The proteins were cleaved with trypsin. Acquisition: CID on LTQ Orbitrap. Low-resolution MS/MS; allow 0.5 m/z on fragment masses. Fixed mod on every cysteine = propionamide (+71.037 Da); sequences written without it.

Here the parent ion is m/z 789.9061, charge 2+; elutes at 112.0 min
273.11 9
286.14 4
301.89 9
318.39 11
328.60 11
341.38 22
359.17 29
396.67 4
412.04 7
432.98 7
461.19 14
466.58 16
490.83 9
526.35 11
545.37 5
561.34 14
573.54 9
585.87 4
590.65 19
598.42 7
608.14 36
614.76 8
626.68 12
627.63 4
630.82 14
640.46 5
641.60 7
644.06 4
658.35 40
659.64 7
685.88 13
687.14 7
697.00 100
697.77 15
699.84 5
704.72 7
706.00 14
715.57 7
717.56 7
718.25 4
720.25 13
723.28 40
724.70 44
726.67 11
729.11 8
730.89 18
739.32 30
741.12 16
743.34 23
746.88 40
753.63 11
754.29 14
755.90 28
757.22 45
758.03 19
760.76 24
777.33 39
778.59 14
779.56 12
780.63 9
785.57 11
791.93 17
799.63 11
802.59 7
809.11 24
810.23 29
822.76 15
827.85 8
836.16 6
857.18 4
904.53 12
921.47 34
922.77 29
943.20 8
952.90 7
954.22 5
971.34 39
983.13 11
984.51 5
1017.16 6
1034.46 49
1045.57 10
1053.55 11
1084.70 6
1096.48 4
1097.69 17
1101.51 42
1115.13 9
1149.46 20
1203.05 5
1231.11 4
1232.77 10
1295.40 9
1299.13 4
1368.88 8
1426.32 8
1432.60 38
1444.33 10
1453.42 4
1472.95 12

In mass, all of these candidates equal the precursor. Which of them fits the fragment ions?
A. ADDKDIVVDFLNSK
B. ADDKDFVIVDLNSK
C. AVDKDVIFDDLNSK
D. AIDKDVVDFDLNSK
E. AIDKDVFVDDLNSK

A, ADDKDIVVDFLNSK. Matching b and y ions: 16 for A, 10 for B, 6 for C, 7 for D and 5 for E.

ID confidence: 0.99
Matched peaks: b3 (301.89); b4-H2O (412.04); y4 (461.19); y5 (608.14); b6 (658.35); y12^2 (697.00); y6 (723.28); b7-H2O (739.32); y13^2 (754.29); b7 (757.22); b7 M+1 (758.03); y8 (921.47); b9 (971.34); y9 (1034.46); y10 (1149.46); b13 (1432.60)